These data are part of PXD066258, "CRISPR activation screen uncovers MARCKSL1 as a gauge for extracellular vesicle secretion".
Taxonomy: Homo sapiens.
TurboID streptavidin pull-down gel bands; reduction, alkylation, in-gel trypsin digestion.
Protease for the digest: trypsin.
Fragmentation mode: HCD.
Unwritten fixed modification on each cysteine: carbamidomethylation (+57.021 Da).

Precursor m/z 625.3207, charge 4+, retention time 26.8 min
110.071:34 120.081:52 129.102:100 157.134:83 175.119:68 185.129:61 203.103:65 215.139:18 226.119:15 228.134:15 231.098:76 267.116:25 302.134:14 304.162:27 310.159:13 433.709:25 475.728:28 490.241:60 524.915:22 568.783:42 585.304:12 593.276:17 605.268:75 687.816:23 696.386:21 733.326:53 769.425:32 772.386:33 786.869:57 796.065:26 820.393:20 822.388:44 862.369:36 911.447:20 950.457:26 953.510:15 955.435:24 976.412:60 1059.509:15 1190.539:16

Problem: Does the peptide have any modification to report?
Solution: None to report.

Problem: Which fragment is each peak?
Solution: a(2) (157.134), y(1) (175.119), b(2) (185.129), internal TL (215.139), internal VQ (228.134), y(2) (304.162), y(3) (490.241), y(4) (605.268), b(13)-18(2+) (696.386), y(5) (733.326), b(7) (769.425), y(6) (862.369), b(9) (953.510), y(7) (976.412), y(9) (1190.539)

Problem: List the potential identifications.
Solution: LAALRDEPSKVQTLNEQDWER, probability 99%